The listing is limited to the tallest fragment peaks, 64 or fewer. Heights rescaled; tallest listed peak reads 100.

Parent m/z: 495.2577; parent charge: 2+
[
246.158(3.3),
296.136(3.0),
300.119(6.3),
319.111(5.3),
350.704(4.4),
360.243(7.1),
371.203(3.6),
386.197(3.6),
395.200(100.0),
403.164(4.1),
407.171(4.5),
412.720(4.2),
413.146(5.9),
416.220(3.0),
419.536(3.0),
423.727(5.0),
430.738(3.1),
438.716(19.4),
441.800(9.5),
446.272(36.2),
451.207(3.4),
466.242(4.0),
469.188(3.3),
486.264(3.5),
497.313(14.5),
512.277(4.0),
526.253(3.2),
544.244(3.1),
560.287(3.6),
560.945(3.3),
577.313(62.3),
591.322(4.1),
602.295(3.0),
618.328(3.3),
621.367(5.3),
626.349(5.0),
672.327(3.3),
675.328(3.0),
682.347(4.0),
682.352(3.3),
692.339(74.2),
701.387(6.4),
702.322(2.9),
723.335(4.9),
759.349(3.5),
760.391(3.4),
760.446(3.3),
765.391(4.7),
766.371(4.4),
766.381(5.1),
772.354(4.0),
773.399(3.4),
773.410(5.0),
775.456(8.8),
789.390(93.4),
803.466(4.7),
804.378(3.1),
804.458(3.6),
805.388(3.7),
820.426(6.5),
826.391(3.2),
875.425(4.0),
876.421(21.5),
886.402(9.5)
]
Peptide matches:
#1 ISPDMSIAR [0.99]
Matched intensity: 64%
Cleavages seen: 6 of 8
Species: Phocaeicola dorei
Precursor neutral mass: 988.501 Da
Peak identities:
[
246.158(3.3) = y2,
296.136(3.0) = unassigned,
300.119(6.3) = int(SPD),
319.111(5.3) = unassigned,
350.704(4.4) = unassigned,
360.243(7.1) = unassigned,
371.203(3.6) = unassigned,
386.197(3.6) = y7-H2O^2,
395.200(100.0) = y7^2,
403.164(4.1) = unassigned,
407.171(4.5) = unassigned,
412.720(4.2) = unassigned,
413.146(5.9) = unassigned,
416.220(3.0) = unassigned,
419.536(3.0) = unassigned,
423.727(5.0) = unassigned,
430.738(3.1) = unassigned,
438.716(19.4) = y8^2,
441.800(9.5) = unassigned,
446.272(36.2) = y4,
451.207(3.4) = unassigned,
466.242(4.0) = unassigned,
469.188(3.3) = unassigned,
486.264(3.5) = unassigned,
497.313(14.5) = unassigned,
512.277(4.0) = unassigned,
526.253(3.2) = unassigned,
544.244(3.1) = b5,
560.287(3.6) = y5-NH3,
560.945(3.3) = unassigned,
577.313(62.3) = y5,
591.322(4.1) = unassigned,
602.295(3.0) = unassigned,
618.328(3.3) = unassigned,
621.367(5.3) = unassigned,
626.349(5.0) = unassigned,
672.327(3.3) = unassigned,
675.328(3.0) = unassigned,
682.347(4.0) = unassigned,
682.352(3.3) = unassigned,
692.339(74.2) = y6,
701.387(6.4) = unassigned,
702.322(2.9) = unassigned,
723.335(4.9) = unassigned,
759.349(3.5) = unassigned,
760.391(3.4) = unassigned,
760.446(3.3) = unassigned,
765.391(4.7) = unassigned,
766.371(4.4) = unassigned,
766.381(5.1) = unassigned,
772.354(4.0) = unassigned,
773.399(3.4) = unassigned,
773.410(5.0) = unassigned,
775.456(8.8) = unassigned,
789.390(93.4) = y7,
803.466(4.7) = unassigned,
804.378(3.1) = unassigned,
804.458(3.6) = unassigned,
805.388(3.7) = unassigned,
820.426(6.5) = unassigned,
826.391(3.2) = unassigned,
875.425(4.0) = unassigned,
876.421(21.5) = y8,
886.402(9.5) = unassigned
]

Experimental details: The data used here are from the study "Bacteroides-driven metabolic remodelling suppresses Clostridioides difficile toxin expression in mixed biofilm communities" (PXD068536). Source organism: Phocaeicola dorei CL02T00C15. The sample: strain: CL02T00C15; medium: SAB+ broth. Peptides were produced with trypsin as the protease. Spectra were acquired on timsTOF Pro.